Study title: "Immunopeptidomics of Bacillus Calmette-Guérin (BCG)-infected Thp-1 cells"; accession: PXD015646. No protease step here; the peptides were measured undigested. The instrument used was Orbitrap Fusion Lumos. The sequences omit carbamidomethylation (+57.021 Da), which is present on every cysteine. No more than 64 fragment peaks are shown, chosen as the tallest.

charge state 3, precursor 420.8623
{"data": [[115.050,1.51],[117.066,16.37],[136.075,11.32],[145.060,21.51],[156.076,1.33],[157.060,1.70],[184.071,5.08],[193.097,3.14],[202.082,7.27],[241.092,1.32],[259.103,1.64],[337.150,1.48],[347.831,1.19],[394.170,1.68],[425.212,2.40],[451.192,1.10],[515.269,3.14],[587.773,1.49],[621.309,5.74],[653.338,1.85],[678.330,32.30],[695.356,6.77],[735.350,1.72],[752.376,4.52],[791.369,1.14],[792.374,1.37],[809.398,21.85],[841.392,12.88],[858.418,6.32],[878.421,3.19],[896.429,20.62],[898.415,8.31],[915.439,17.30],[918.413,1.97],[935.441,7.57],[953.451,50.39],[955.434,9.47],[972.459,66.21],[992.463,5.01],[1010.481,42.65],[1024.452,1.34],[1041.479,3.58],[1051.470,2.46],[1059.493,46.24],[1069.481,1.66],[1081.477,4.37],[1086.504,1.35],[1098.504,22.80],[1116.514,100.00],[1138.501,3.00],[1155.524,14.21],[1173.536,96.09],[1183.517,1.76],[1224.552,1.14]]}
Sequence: SGGSGGYGGRSRY
Probability correct: 99%
Lower-ranked matches: none
Molecular formula: C51H77N19O19
Monoisotopic mass: 1259.5643 Da
Precursor mass error: +0.6 ppm
Bond coverage: 8 of 12
Source protein: Heterogeneous nuclear ribonucleoproteins A2/B1 (HNRNPA2B1, P22626)
Peak labels:
115.050 → int(GG)
117.066 → a2
136.075 → imm(Y)
145.060 → b2
184.071 → b3-H2O
202.082 → b3
259.103 → int(GGSG)
425.212 → y3
621.309 → y5-NH3
678.330 → y6-NH3
695.356 → y6
841.392 → y7-NH3
858.418 → y7
898.415 → y8-NH3
915.439 → y8
955.434 → y9-NH3
972.459 → y9
1041.479 → y10-H2O
1059.493 → y10
1098.504 → y11-H2O
1116.514 → y11
1155.524 → y12-H2O
1173.536 → y12